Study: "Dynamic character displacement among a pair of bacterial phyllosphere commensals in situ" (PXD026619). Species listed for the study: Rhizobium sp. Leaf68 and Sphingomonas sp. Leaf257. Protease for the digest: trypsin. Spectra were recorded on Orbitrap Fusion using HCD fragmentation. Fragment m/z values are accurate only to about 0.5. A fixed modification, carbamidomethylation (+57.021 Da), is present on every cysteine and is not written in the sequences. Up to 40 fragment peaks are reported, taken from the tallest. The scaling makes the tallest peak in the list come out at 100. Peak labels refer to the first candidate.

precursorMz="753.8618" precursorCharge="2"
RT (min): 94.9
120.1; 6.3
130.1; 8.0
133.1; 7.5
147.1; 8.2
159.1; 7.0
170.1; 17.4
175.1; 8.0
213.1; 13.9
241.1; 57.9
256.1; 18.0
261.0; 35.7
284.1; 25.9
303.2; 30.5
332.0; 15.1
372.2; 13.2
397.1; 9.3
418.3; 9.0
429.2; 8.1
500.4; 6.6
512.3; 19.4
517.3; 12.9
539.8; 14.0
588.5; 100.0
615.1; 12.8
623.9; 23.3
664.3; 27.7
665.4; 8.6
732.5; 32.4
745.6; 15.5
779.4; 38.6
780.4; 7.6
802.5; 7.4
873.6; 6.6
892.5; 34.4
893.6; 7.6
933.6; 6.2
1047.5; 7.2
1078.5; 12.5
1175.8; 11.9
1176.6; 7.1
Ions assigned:
  147.1 y(1) +K
  303.2 y(2) +R
  418.3 y(3) +D
  517.3 y(4) +V
  664.3 y(5) +F
  779.4 y(6) +D
  892.5 y(7) +L
  1078.5 y(8) +W
  539.8 y(8)++
  1175.8 y(9) +P
  588.5 y(9)++
  623.9 y(10)++ +A
  261.0 b(2) +(carb)-GC
  332.0 b(3) +A
  429.2 b(4) +P
  615.1 b(5) +W
  130.1 y(1)-NH3
  500.4 y(4)-NH3
  120.1 Imm-F
  159.1 Imm-W
  665.4 y(5) M+1
  780.4 y(6) M+1
  893.6 y(7) M+1
  1176.6 y(9) M+1
Assignment: (carb)-GCAPWLDFVDRK - 90%
Calculated monoisotopic mass: 1505.7085 Da; Precursor error: +0.3 ppm; Share of listed intensity explained: 63%; Protein: Transaldolase (tal, A0A7Y7QSP0); Neutral mass: 1505.709 Da